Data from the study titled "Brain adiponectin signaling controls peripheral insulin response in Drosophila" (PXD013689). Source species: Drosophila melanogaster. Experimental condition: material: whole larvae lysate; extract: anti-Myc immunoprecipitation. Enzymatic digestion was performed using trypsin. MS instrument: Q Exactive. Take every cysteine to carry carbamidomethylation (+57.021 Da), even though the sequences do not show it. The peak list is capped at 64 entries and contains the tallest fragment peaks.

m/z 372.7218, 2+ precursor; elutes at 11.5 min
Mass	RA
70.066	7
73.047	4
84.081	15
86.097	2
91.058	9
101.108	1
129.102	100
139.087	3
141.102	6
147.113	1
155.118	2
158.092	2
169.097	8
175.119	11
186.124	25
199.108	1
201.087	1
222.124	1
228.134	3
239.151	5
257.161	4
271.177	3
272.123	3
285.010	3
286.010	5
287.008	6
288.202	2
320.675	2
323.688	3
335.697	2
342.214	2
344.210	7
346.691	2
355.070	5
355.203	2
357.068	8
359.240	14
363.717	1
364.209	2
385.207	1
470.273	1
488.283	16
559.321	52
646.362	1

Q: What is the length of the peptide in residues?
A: Residues: 7.

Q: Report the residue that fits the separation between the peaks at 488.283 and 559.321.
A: The step is 71.038; alanine (A) has residue mass 71.037 and matches it.

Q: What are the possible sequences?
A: GKAEALR
Certainty: 0.99
Alternative assignments: -

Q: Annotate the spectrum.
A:
y1 175.12
y2 288.20
y3 359.24
y4 488.28
y5 559.32
y6^2+ 344.21
b2 186.12
b3 257.16
y1-17 158.09
y2-17 271.18
y3-17 342.21
y4-18 470.27
y6-17^2+ 335.70
b2-17 169.10
b3-18 239.15
precursor-18^2+ 363.72
precursor-17^2+ 364.21
internal-AE 201.09
internal-AEA 272.12
internal-AEAL 385.21
immonium K-17 84.08
immonium L/I 86.10
immonium K 101.11

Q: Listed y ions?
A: y1, y2, y3, y4, y5 and y6.